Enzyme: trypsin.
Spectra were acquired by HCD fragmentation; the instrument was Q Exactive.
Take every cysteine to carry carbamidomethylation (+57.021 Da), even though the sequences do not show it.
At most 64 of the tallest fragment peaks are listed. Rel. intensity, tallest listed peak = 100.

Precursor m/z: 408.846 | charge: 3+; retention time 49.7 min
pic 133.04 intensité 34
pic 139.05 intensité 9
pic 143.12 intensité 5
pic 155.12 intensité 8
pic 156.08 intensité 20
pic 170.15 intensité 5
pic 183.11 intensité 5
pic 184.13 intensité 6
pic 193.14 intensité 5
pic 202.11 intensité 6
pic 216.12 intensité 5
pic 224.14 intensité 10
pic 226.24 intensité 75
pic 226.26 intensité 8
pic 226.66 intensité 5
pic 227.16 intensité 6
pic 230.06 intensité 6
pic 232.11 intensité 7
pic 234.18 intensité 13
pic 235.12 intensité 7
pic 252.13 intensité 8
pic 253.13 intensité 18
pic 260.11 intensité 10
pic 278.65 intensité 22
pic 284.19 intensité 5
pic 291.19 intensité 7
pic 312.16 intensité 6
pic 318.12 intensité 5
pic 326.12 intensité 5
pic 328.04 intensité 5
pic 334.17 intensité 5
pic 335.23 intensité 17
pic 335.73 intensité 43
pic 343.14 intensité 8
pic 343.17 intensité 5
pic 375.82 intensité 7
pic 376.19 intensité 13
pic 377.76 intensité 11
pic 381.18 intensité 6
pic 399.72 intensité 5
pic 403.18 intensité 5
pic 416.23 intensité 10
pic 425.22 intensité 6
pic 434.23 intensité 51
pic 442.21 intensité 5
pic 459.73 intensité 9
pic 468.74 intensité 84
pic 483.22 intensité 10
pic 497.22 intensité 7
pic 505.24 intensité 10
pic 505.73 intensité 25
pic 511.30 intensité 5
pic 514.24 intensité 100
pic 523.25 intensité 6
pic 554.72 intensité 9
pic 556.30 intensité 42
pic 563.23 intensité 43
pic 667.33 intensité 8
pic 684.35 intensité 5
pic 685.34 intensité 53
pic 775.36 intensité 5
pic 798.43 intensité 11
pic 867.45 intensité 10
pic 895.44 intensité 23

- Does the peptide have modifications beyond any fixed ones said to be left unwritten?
  Yes - phosphorylation on S3.

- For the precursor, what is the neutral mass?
  Take the m/z, subtract 1.00728, multiply what remains by 3, and you get 1223.516 Da.

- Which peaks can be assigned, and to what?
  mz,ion
156.08,y1
253.13,y2
556.30,y4
278.65,y4^2
685.34,y5
343.17,y5^2
798.43,y6
399.72,y6^2
483.22,y7^2
563.23,y8^2
375.82,y8^3
260.11,b2
235.12,y2-18
667.33,y5-18
334.17,y5-18^2
867.45,y7-98
434.23,y7-98^2
514.24,y8-98^2
554.72,y8-17^2
442.21,b4-98
232.11,a2
376.19,p-98^3
328.04,int CS[Phospho]
133.04,Imm-C(cam)

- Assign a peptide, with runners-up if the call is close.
  VCS[Phospho]LEFRPH
Probability correct: 0.99
Competing matches: n/a